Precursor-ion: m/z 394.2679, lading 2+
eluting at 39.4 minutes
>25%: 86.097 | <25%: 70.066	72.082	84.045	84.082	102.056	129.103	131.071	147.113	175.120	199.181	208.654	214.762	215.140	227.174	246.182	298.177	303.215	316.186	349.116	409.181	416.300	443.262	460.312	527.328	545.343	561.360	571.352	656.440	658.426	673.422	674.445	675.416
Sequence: LITTIVK
Match confidence: almost certain
Modified residues: none
Molecular formula: C37H70N8O10
Calculated mass: 786.5215 Da
Precursor mass error: -0.3 ppm
Explained intensity: 70%
Cleavages seen: 5 of 6
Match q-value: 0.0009
Organism: Plasmodium falciparum
Precursor neutral mass: 786.521 Da
Marked peaks: immonium V at 72.082, immonium K-NH3 at 84.082, immonium L/I at 86.097, y1-H2O at 129.103, y1 at 147.113, a2 at 199.181, internal IT at 215.140, b2 at 227.174, y2 at 246.182, internal ITT-H2O at 298.177, internal ITT at 316.186, y4 at 460.312, y5 at 561.360, y6-H2O at 656.440, y6 at 674.445

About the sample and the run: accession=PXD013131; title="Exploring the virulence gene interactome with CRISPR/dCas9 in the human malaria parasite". Sample: Plasmodium falciparum 3D7. Conditions of this sample: strain: 3D7. The protease used was trypsin. The instrument was Q Exactive HF-X, and the fragmentation method was HCD.